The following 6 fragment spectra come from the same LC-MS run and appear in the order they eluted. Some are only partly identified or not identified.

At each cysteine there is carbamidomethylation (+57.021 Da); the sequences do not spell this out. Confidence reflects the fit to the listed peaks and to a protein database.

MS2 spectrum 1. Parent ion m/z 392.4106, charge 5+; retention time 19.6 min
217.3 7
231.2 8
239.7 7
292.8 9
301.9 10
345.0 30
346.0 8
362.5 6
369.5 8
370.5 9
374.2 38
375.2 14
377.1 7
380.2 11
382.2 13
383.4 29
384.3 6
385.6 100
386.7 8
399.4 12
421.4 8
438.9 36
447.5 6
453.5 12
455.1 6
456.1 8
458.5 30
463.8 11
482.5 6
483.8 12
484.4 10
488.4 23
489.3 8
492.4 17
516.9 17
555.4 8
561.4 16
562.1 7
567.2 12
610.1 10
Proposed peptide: KVLHS[Formyl]FGEGVHHLDNLK, probability 0.65; K[Formyl]VLHSFGEGVHHLDNLK, probability 0.20
The doubt is over which residue is modified.
Observed mass: 1957.017 Da
What each peak is (top candidate):
217.3 7 ?
231.2 8 ?
239.7 7 b4++
292.8 9 ?
301.9 10 y5++
345.0 30 y9+++
346.0 8 ?
362.5 6 ?
369.5 8 ?
370.5 9 ?
374.2 38 y3
375.2 14 y3 isotope
377.1 7 ?
380.2 11 ?
382.2 13 ?
383.4 29 ?
384.3 6 ?
385.6 100 ?
386.7 8 ?
399.4 12 b7++
421.4 8 ?
438.9 36 y7++
447.5 6 ?
453.5 12 ?
455.1 6 ?
456.1 8 y12+++
458.5 30 ?
463.8 11 b8++
482.5 6 ?
483.8 12 ?
484.4 10 ?
488.4 23 y8++
489.3 8 ?
492.4 17 b9++
516.9 17 y9++
555.4 8 ?
561.4 16 ?
562.1 7 ?
567.2 12 ?
610.1 10 y11++

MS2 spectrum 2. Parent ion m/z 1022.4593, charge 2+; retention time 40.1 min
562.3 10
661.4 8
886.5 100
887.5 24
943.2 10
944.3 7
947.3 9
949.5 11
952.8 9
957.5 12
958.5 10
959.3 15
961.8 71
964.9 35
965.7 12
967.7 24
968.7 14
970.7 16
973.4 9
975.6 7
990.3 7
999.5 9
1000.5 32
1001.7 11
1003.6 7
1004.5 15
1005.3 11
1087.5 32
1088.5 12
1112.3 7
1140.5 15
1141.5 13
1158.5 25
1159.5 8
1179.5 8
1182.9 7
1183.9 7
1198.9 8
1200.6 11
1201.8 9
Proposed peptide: FFDS[Formyl]FGDLSNPGAVM[Oxidation]GNPK, probability 0.30
Observed mass: 2042.904 Da
What each peak is:
562.3 10 y5
661.4 8 y6
886.5 100 y9
887.5 24 y9 isotope
943.2 10 ?
944.3 7 ?
947.3 9 ?
949.5 11 ?
952.8 9 ?
957.5 12 b8
958.5 10 ?
959.3 15 ?
961.8 71 ?
964.9 35 ?
965.7 12 ?
967.7 24 ?
968.7 14 ?
970.7 16 ?
973.4 9 ?
975.6 7 ?
990.3 7 ?
999.5 9 ?
1000.5 32 y10
1001.7 11 y10 isotope
1003.6 7 ?
1004.5 15 ?
1005.3 11 ?
1087.5 32 y11
1088.5 12 y11 isotope
1112.3 7 ?
1140.5 15 b10-H2O
1141.5 13 ?
1158.5 25 b10
1159.5 8 b10 isotope
1179.5 8 ?
1182.9 7 ?
1183.9 7 ?
1198.9 8 ?
1200.6 11 y12
1201.8 9 y12 isotope

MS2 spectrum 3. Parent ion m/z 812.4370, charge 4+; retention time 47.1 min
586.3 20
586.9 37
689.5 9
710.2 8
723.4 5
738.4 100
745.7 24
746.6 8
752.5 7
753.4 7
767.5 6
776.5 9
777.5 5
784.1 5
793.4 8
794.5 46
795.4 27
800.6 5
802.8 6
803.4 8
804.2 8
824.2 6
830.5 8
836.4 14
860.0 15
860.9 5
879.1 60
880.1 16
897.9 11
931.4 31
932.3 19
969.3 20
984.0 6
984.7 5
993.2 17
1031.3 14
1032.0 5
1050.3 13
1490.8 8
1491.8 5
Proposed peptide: VGDALTLAVGHLDDLPGALSNLS[Formyl]DLHAHKLR, probability 0.15; VGDALTLAVGHLDDLPGALS[Formyl]NLSDLHAHKLR, probability 0.15; VGDALTLAVGHLDDLPGALSNLSDLHAHK[Formyl]LR, probability 0.10
The doubt is over which residue is modified.
Observed mass: 3245.719 Da
What each peak is (top candidate):
586.3 20 y16+++
586.9 37 ?
689.5 9 b14++
710.2 8 y12++
723.4 5 b8-H2O
738.4 100 y20+++
745.7 24 b15++
746.6 8 ?
752.5 7 ?
753.4 7 ?
767.5 6 ?
776.5 9 ?
777.5 5 ?
784.1 5 y21+++
793.4 8 ?
794.5 46 b16++
795.4 27 ?
800.6 5 ?
802.8 6 ?
803.4 8 y22+++
804.2 8 ?
824.2 6 ?
830.5 8 y15++
836.4 14 y23+++
860.0 15 y24+++
860.9 5 ?
879.1 60 y16++
880.1 16 ?
897.9 11 ?
931.4 31 y26+++
932.3 19 ?
969.3 20 ?
984.0 6 y18-H2O++
984.7 5 ?
993.2 17 y18++
1031.3 14 y29+++
1032.0 5 ?
1050.3 13 y30+++ or y19++
1490.8 8 b15
1491.8 5 b15 isotope

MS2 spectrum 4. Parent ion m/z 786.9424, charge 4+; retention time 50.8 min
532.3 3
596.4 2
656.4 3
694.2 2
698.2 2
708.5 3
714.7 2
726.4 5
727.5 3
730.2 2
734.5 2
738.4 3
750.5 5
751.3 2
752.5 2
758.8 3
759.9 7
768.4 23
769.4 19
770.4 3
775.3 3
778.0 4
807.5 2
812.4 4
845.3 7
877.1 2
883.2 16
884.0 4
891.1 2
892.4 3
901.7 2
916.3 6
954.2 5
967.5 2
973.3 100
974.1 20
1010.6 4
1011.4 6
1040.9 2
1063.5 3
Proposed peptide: LLGNVLVVVLARHFGKDFTPELQASYQK via the M+2 peak, probability 0.99
Intensity explained: 42%
Observed mass: 3143.740 Da (M+2 peak)
What each peak is:
532.3 3 ?
596.4 2 y5
656.4 3 ?
694.2 2 ?
698.2 2 ?
708.5 3 ?
714.7 2 ?
726.4 5 ?
727.5 3 ?
730.2 2 ?
734.5 2 ?
738.4 3 ?
750.5 5 ?
751.3 2 ?
752.5 2 ?
758.8 3 ?
759.9 7 ?
768.4 23 ?
769.4 19 ?
770.4 3 ?
775.3 3 ?
778.0 4 ?
807.5 2 ?
812.4 4 ?
845.3 7 ?
877.1 2 ?
883.2 16 y23+++
884.0 4 ?
891.1 2 ?
892.4 3 ?
901.7 2 ?
916.3 6 ?
954.2 5 ?
967.5 2 ?
973.3 100 y26+++
974.1 20 ?
1010.6 4 ?
1011.4 6 ?
1040.9 2 b19++
1063.5 3 y9

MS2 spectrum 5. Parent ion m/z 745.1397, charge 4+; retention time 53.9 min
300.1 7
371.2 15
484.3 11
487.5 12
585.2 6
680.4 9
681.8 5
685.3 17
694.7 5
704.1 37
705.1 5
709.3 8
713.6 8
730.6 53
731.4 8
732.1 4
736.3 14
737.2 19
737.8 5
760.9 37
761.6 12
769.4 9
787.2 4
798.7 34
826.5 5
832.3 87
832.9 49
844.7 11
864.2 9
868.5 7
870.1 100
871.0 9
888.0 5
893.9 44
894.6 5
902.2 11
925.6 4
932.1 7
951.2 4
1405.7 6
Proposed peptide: no confident match
Observed mass: 2976.530 Da

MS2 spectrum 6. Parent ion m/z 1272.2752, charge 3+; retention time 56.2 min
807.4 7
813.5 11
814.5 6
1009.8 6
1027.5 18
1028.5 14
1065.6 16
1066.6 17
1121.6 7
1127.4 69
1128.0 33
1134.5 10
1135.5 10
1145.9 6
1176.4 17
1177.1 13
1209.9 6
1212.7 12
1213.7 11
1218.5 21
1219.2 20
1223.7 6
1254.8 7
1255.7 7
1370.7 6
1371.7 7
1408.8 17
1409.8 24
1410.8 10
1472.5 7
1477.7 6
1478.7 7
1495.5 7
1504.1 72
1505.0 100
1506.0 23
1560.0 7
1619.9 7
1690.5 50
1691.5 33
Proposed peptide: ESAFPFQP[Oxidation]GSVMEVCISFDKADLTITLPDGYSFK via the M+2 peak, probability 0.35; ESAFPFQPGSVM[Oxidation]EVCISFDKADLTITLPDGYSFK via the M+2 peak, probability 0.25
The doubt is over which residue is modified.
Observed mass: 3813.804 Da (M+2 peak)
What each peak is (top candidate):
807.4 7 b7
813.5 11 y7
814.5 6 y7 isotope
1009.8 6 y18++
1027.5 18 y9
1028.5 14 y9 isotope
1065.6 16 ?
1066.6 17 ?
1121.6 7 ?
1127.4 69 y30+++
1128.0 33 b20-H2O++
1134.5 10 ?
1135.5 10 a11
1145.9 6 ?
1176.4 17 ?
1177.1 13 ?
1209.9 6 ?
1212.7 12 ?
1213.7 11 ?
1218.5 21 ?
1219.2 20 ?
1223.7 6 y11-H2O
1254.8 7 ?
1255.7 7 ?
1370.7 6 ?
1371.7 7 ?
1408.8 17 ?
1409.8 24 y25-H2O++
1410.8 10 ?
1472.5 7 ?
1477.7 6 ?
1478.7 7 ?
1495.5 7 ?
1504.1 72 y27++
1505.0 100 ?
1506.0 23 ?
1560.0 7 ?
1619.9 7 ?
1690.5 50 ?
1691.5 33 ?

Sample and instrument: Sample: Equus caballus. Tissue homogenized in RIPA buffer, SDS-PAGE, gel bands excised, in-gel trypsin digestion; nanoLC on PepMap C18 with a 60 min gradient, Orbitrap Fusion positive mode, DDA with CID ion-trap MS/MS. Proteolytic enzyme: trypsin. Instrument for these spectra: Orbitrap Fusion. Fragment tolerance: 0.5 m/z.